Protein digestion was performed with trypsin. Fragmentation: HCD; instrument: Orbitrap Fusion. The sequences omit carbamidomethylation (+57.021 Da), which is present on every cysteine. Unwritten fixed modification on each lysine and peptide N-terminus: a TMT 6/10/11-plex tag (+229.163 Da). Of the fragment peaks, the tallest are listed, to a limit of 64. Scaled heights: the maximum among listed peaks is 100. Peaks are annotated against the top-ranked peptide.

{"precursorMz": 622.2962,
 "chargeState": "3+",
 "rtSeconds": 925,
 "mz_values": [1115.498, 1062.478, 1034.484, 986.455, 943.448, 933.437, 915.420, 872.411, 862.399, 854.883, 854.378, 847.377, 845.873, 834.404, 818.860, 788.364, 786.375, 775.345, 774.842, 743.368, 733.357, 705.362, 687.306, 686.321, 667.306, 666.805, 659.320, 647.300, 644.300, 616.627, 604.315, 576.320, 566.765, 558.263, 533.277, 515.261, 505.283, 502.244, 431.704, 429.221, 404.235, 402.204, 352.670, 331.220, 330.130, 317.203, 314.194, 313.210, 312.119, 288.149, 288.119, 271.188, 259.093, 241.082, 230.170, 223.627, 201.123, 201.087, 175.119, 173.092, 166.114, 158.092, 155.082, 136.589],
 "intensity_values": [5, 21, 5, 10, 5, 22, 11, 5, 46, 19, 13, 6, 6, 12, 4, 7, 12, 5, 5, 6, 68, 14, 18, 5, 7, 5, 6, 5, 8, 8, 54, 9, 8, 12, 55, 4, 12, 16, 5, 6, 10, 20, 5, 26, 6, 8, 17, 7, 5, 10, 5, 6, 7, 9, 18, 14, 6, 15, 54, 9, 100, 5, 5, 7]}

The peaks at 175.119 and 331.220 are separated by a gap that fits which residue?
The distance between the peaks is 156.101, which fits the residue mass of arginine (R), 156.101.

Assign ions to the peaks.
158.092 (y1-NH3); 166.114 (y2++); 173.092 (int EA-CO); 175.119 (y1); 201.087 (int EA); 223.627 (y3++); 230.170 (intact tag); 241.082 (int EE-H2O); 259.093 (int EE); 288.119 (int SEA); 288.149 (y4++); 312.119 (int EAE-H2O); 313.210 (y2-H2O); 314.194 (y2-NH3); 317.203 (b1); 330.130 (int EAE); 331.220 (y2); 352.670 (y5++); 402.204 (y6++); 404.235 (b2); 429.221 (y3-NH3); 502.244 (y8++); 505.283 (a3); 515.261 (b3-H2O); 533.277 (b3); 558.263 (y4-NH3); 566.765 (y9++); 576.320 (a4); 604.315 (b4); 666.805 (y11++); 667.306 (y11++ 13C); 686.321 (y5-H2O); 687.306 (y5-NH3); 705.362 (a5); 733.357 (b5); 774.842 (y13++); 775.345 (y13++ 13C); 786.375 (y6-NH3); 834.404 (a6); 862.399 (b6); 915.420 (b7-H2O); 933.437 (b7); 986.455 (y8-NH3); 1034.484 (a8); 1062.478 (b8); 1115.498 (y9-NH3)

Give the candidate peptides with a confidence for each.
1) SSEAEEAEVEEDRR | 99%

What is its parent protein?
Transcription elongation factor SPT5 (Supt5h, A0A8I5ZR84), residues 18 to 31.

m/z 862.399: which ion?
The peak at m/z 862.399 is b6: the first 6 residues (SSEAEE), charge 1+.

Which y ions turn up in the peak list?
y1, y2, y3, y4, y5, y6, y8, y9, y11 and y13.